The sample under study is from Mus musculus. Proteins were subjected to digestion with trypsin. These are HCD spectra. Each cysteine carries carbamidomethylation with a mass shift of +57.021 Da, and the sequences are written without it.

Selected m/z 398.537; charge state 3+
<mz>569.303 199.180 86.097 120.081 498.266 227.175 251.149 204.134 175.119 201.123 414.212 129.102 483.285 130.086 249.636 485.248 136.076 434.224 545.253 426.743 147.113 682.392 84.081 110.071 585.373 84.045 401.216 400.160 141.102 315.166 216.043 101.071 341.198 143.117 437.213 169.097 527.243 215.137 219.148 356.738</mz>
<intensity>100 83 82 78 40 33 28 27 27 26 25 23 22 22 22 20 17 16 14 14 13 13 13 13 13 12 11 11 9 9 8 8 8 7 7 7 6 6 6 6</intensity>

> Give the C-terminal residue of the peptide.
It is lysine (K).

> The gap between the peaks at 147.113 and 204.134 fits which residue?
Observed 57.021, residue mass 57.021, matched to glycine (G).

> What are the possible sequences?
LHYAFQTEGK
Confidence: very high
Could also be: none

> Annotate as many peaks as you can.
* 147.11 = y1
* 204.13 = y2
* 434.22 = y4
* 251.15 = b2
* 414.21 = b3
* 485.25 = b4
* 129.10 = y1-H2O
* 130.09 = y1-NH3
* 315.17 = y3-H2O
* 545.25 = y5-NH3
* 84.05 = immonium E-H2O
* 84.08 = immonium K-NH3
* 86.10 = immonium L/I
* 101.07 = immonium Q
* 110.07 = immonium H
* 120.08 = immonium F
* 136.08 = immonium Y

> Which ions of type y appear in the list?
y1, y2 and y4.

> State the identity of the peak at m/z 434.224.
Assignment for m/z 434.224: y4, i.e. the last 4 residues (TEGK), charge 1+.

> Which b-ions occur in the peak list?
b2, b3 and b4.

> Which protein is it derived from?
Ribosomal protein S6 kinase alpha-6 (Rps6ka6, Q7TPS0), residues 158 to 167; the same sequence is also encoded elsewhere (other genes: 5).